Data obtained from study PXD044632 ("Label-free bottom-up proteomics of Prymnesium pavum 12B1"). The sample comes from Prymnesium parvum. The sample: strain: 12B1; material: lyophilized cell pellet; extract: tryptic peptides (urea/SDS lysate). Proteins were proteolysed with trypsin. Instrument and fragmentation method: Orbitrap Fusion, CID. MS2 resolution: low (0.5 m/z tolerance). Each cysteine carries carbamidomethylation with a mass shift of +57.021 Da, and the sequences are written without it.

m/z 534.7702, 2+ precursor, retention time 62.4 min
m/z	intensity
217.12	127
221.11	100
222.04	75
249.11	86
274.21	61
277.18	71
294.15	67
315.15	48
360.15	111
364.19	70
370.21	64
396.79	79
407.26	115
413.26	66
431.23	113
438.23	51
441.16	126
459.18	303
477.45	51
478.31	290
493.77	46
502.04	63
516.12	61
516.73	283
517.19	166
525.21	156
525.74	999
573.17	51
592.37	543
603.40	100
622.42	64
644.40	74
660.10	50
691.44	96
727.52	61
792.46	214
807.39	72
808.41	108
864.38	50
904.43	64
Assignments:
a2	249.11
y2	294.15
b3-H2O	360.15
y7^2	396.79
y3	407.26
b4-H2O	459.18
y4	478.31
precursor-H2O^2	525.74
y5	592.37
b6-H2O	644.40
y6	691.44
y7	792.46
b8-H2O	904.43
Call: EFTVNALM[Oxidation]K
Confidence in the match: 99%
Could also be: -
Modifications: oxidation on M8
Formula: C47H77N11O15S
Mass error: -5.9 ppm
Explained intensity: 56%
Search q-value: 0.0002
Protein: AP-1 complex subunit gamma (AB1Y20_000295, A0AB34K4Y2)
Residues: 522-530
Order not shown by the fragments: E1-F2, M8-K9